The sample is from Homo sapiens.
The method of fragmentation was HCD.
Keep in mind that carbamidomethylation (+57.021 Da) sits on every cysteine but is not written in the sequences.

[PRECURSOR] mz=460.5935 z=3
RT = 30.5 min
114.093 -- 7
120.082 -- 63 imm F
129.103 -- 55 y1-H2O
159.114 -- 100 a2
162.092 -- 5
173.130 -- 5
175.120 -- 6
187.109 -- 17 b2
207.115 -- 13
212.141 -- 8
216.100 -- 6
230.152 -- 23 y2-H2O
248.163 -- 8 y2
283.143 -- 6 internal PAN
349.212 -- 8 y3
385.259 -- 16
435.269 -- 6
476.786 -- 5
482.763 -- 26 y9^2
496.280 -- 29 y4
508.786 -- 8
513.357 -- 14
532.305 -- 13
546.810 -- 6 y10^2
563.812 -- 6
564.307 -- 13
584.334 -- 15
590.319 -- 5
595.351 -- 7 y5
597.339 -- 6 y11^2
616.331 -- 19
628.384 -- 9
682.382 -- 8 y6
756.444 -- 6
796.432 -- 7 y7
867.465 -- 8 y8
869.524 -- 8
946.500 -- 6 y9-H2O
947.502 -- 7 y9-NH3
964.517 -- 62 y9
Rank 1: SVTKPANSVFTTK, confident
Modified residues: none
Calculated monoisotopic mass: 1378.7456 Da
Precursor mass error: +9.4 ppm
Share of listed intensity explained: 70%
Source protein: Zinc finger CCCH-type antiviral protein 1 (ZC3HAV1, Q7Z2W4)
Location: 594-606
Stretches of unproven order: S1-V2, T12-K13